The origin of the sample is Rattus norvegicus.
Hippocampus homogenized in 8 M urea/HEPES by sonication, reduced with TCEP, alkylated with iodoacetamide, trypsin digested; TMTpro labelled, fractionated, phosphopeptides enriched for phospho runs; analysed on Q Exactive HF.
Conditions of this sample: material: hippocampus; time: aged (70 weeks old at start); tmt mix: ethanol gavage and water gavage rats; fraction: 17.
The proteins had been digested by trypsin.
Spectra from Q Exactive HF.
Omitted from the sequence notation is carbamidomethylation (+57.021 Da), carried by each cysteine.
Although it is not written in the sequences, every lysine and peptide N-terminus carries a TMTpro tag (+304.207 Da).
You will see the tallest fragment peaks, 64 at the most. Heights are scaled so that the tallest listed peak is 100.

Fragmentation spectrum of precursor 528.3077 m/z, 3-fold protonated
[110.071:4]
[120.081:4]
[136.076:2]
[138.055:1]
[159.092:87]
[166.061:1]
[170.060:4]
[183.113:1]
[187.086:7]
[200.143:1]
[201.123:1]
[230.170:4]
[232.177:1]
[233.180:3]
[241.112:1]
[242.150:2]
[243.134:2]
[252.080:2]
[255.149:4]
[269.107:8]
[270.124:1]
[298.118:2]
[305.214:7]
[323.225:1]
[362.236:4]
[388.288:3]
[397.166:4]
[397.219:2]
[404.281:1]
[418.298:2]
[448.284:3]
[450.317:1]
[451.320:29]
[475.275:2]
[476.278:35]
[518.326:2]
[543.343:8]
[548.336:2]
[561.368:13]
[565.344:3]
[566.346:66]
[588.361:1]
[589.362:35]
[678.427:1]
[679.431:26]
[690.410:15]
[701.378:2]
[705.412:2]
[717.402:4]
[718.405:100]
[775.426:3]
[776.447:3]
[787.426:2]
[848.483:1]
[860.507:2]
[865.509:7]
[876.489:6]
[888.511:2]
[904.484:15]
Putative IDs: {"GNLEWLDK": "firm, 99%"}
Matched intensity: 81%
Bond coverage: 7 of 7
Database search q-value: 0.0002
Precursor neutral mass: 1581.901 Da
Residues whose order the peaks leave open: none
Annotated peaks:
[110.071:4] (unknown)
[120.081:4] (unknown)
[136.076:2] (unknown)
[138.055:1] (unknown)
[159.092:87] (immonium W)
[166.061:1] (unknown)
[170.060:4] (unknown)
[183.113:1] (unknown)
[187.086:7] (unknown)
[200.143:1] (unknown)
[201.123:1] (unknown)
[230.170:4] (unknown)
[232.177:1] (unknown)
[233.180:3] (unknown)
[241.112:1] (unknown)
[242.150:2] (unknown)
[243.134:2] (int. LE)
[252.080:2] (unknown)
[255.149:4] (unknown)
[269.107:8] (unknown)
[270.124:1] (unknown)
[298.118:2] (unknown)
[305.214:7] (tag ion)
[323.225:1] (unknown)
[362.236:4] (b1)
[388.288:3] (unknown)
[397.166:4] (unknown)
[397.219:2] (unknown)
[404.281:1] (unknown)
[418.298:2] (unknown)
[448.284:3] (a2)
[450.317:1] (unknown)
[451.320:29] (y1)
[475.275:2] (unknown)
[476.278:35] (b2)
[518.326:2] (unknown)
[543.343:8] (unknown)
[548.336:2] (y2-H2O)
[561.368:13] (a3)
[565.344:3] (unknown)
[566.346:66] (y2)
[588.361:1] (unknown)
[589.362:35] (b3)
[678.427:1] (unknown)
[679.431:26] (y3)
[690.410:15] (a4)
[701.378:2] (b4-NH3)
[705.412:2] (unknown)
[717.402:4] (unknown)
[718.405:100] (b4)
[775.426:3] (unknown)
[776.447:3] (unknown)
[787.426:2] (unknown)
[848.483:1] (y4-NH3)
[860.507:2] (unknown)
[865.509:7] (y4)
[876.489:6] (a5)
[888.511:2] (unknown)
[904.484:15] (b5)